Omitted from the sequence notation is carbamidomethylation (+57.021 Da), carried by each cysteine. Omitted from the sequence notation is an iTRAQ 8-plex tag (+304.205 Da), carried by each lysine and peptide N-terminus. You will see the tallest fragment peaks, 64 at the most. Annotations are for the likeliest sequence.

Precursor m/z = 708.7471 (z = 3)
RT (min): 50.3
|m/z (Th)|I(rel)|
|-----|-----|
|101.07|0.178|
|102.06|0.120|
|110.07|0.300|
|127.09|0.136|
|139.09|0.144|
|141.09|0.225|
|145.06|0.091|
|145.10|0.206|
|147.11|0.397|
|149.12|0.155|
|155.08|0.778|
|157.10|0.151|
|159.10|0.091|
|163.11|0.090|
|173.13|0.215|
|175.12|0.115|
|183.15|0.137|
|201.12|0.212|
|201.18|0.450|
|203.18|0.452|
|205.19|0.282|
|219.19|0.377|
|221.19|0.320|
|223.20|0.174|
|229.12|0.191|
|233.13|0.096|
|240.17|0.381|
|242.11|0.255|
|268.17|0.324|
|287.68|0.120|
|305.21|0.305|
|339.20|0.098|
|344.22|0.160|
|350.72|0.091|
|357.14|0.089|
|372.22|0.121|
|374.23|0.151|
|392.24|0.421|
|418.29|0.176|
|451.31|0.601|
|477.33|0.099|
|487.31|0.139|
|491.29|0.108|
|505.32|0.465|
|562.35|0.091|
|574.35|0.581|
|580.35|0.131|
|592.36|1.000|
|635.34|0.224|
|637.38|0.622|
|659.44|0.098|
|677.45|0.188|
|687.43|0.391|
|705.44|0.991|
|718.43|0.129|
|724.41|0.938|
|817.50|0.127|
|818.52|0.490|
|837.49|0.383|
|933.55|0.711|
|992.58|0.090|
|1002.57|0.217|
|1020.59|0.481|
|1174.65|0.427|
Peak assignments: 451.31 is y1; 580.35 is y2; 637.38 is y3; 724.41 is y4; 837.49 is y5; 392.24 is b1; 505.32 is b2; 592.36 is b3; 705.44 is b4; 818.52 is b5; 933.55 is b6; 1020.59 is b7; 1174.65 is b9; 562.35 is y2-H2O; 487.31 is b2-H2O; 574.35 is b3-H2O; 687.43 is b4-H2O; 1002.57 is b7-H2O; 477.33 is a2; 677.45 is a4; 992.58 is a7; 127.09 is int PG-CO; 145.06 is int SG; 155.08 is int PG; 173.13 is int IS-CO; 201.12 is int IS; 268.17 is int PGI; 357.14 is int DSPG; 102.06 is imm. E; 305.21 is intact tag
Peptide candidates:
1. SISIIDSPGILSGEK - 99%
Modified residues: only the fixed ones
Calculated mass: 2123.2299 Da
Mass error: -4.9 ppm
Intensity explained: 63%
Cleavages seen: 13 of 14

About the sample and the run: The sample derives from Capra hircus. Proteins were digested with trypsin. Spectra were acquired on Q Exactive HF.